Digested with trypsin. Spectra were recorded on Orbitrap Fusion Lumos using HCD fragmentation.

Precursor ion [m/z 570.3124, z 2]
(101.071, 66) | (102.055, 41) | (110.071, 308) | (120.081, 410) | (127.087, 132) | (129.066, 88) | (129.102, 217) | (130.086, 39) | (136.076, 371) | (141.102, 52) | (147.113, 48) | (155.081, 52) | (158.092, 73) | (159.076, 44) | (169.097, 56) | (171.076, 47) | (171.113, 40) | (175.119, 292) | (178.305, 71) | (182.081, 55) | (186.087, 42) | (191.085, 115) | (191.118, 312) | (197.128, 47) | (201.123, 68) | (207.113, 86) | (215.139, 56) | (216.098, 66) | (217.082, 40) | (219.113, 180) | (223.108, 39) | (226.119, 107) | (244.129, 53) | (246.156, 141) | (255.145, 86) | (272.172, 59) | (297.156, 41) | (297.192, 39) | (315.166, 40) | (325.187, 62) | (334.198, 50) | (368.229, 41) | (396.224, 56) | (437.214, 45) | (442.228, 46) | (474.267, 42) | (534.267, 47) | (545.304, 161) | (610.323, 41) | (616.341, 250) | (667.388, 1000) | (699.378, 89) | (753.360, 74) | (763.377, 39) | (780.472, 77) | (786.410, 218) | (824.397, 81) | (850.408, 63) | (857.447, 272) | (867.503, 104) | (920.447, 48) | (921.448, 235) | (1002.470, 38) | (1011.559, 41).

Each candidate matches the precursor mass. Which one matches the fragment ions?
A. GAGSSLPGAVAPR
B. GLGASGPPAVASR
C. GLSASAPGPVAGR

Answer: A, GAGSSLPGAVAPR. Matched b and y ions: 9 for A, 2 for B and 2 for C.

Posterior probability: 0.99
Identified fragments:
* 101.071 = a2
* 129.066 = b2
* 158.092 = a3
* 175.119 = y1
* 186.087 = b3
* 216.098 = int(AGS)
* 226.119 = int(PGA)
* 255.145 = y2-NH3
* 272.172 = y2
* 325.187 = int(PGAV)
* 334.198 = y7++
* 396.224 = int(PGAVA)
* 667.388 = y7
* 780.472 = y8
* 867.503 = y9
* 1011.559 = y11